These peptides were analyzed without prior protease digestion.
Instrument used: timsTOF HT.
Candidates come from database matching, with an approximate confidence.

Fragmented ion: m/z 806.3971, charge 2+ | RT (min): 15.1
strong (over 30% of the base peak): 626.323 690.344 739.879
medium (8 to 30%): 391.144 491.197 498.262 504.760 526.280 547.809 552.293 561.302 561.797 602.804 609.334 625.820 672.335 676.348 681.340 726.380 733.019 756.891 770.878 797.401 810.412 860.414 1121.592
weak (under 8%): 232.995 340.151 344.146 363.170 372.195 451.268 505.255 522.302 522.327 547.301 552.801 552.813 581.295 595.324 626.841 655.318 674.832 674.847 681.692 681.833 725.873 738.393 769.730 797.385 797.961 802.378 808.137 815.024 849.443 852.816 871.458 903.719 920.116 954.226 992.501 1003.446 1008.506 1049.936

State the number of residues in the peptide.
17 amino acid residues.

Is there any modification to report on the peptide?
None to report.

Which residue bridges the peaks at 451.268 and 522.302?
Between the peaks lies a gap of 71.034, matching alanine (A), for which the residue mass is 71.037.

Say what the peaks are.
690.344 b15²⁺ | 739.879 b16²⁺ | 552.293 b13-H2O²⁺ | 491.197 y4 | 810.412 b10 | 504.760 b12²⁺ | 1121.592 b13 | 498.262 internal PKGASG | 609.334 b7 | 561.302 b13²⁺ | 625.820 b14²⁺ | 681.340 b15-H2O²⁺ | 770.878 y16²⁺ | 522.302 b6 | 797.385 precursor-H2O²⁺ | 1003.446 y10 | 451.268 b5 | 1008.506 b12 | 802.378 y7 | 681.833 b15-NH3²⁺ | 344.146 y3-H2O

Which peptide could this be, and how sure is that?
  APPKGASGSGPTIEEVD, 99%

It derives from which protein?
Heat shock 70 kDa protein 1B (Hspa1b, P17879), residues 626 to 642 (not unique: other genes encoding it, 1).

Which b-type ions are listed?
b5, b6, b7, b10, b12, b13, b14, b15 and b16.

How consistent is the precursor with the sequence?
The deviation from the calculated m/z of 806.3967 is +0.5 ppm.